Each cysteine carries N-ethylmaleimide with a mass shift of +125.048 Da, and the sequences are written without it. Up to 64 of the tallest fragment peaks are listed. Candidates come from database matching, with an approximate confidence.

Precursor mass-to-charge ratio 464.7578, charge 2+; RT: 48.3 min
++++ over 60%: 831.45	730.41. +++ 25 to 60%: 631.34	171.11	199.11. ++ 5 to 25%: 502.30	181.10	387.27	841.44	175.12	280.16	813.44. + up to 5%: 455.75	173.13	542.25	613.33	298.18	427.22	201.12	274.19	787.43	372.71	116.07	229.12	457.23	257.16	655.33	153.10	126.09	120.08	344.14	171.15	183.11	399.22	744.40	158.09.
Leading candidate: PTVEDLVR, 0.99
PTMs: none | Precursor error: -1.6 ppm | Share of listed intensity explained: 94% | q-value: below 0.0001 | Observed mass: 927.501 Da
Assignments:
m/z 831.45: y7
m/z 730.41: y6
m/z 631.34: y5
m/z 171.11: a2
m/z 199.11: b2
m/z 502.30: y4
m/z 181.10: b2-H2O
m/z 387.27: y3
m/z 175.12: y1
m/z 280.16: b3-H2O
m/z 813.44: y7-H2O
m/z 455.75: precursor-H2O++
m/z 173.13: TV-CO internal
m/z 542.25: b5
m/z 613.33: y5-H2O
m/z 298.18: b3
m/z 427.22: b4
m/z 201.12: TV internal
m/z 274.19: y2
m/z 229.12: VE internal
m/z 457.23: VEDL internal
m/z 257.16: y2-NH3
m/z 655.33: b6
m/z 344.14: VED internal
m/z 183.11: TV-H2O internal
m/z 158.09: y1-NH3

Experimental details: The study's record names Yarrowia lipolytica and Rhodotorula toruloides. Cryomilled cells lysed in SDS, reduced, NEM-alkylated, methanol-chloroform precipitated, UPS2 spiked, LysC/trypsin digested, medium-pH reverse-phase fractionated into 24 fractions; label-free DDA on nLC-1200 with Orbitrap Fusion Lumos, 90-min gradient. Sample conditions: strain: IFO0880; material: cells; method: label-free data-dependent acquisition, Orbitrap Fusion Lumos. Protein digestion was performed with trypsin. The spectra were recorded with HCD fragmentation.